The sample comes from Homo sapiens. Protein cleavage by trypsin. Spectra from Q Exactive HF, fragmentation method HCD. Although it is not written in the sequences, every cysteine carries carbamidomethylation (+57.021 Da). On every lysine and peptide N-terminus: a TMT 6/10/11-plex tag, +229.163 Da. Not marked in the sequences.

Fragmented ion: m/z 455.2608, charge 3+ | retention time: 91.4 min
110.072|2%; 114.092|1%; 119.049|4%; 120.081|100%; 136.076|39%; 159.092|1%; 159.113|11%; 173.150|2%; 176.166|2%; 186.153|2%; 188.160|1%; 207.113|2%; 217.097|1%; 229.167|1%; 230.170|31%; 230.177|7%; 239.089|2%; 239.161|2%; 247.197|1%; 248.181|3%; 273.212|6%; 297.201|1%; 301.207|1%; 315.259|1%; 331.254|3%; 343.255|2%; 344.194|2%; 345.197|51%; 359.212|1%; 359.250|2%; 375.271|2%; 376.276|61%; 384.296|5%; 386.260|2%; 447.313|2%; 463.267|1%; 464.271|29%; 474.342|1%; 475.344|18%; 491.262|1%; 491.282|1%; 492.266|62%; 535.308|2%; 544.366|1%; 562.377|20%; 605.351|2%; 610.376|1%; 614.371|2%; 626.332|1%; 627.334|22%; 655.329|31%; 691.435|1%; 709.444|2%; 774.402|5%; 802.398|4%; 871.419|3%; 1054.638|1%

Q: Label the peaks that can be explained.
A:
- y1, 376.276
- y2, 475.344
- y3, 562.377
- y4, 709.444
- b1, 345.197
- b2, 492.266
- b3, 655.329
- b4, 802.398
- y1-NH3, 359.250
- y3-H2O, 544.366
- y4-H2O, 691.435
- b5-H2O, 871.419
- a2, 464.271
- a3, 627.334
- a4, 774.402
- imm. F, 120.081
- imm. Y, 136.076
- intact tag, 230.170

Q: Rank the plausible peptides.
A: DFYFSVK
ID confidence: 0.99